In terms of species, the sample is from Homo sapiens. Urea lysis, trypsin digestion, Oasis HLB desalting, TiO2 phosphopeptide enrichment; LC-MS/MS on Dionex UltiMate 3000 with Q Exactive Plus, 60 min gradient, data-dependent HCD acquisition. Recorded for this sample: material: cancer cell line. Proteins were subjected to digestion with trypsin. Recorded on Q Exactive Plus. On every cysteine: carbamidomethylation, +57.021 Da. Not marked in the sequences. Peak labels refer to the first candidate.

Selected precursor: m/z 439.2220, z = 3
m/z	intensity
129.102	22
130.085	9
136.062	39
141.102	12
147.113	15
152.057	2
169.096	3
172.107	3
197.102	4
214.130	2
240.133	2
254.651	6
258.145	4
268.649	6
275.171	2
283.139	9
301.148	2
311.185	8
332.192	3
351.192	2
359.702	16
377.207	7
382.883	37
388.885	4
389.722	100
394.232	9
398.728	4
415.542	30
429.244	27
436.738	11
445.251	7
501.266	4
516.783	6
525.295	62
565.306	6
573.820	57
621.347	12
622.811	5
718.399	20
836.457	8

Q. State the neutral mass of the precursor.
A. 1314.644 Da, i.e. (m/z − 1.00728) × 3.

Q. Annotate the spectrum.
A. y1 (147.11); y2 (275.17); y3 (332.19); y4 (429.24); y11^2 (622.81); y11^3 (415.54); b2 (169.10); y1-18 (129.10); y1-17 (130.09); y2-17 (258.15); y8-98 (836.46); y10-98^2 (525.30); y11-98^2 (573.82); a2 (141.10); internal PGQ (283.14)

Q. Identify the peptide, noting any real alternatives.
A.
1) APGRPQLS[+79.9663]PGQK - 99%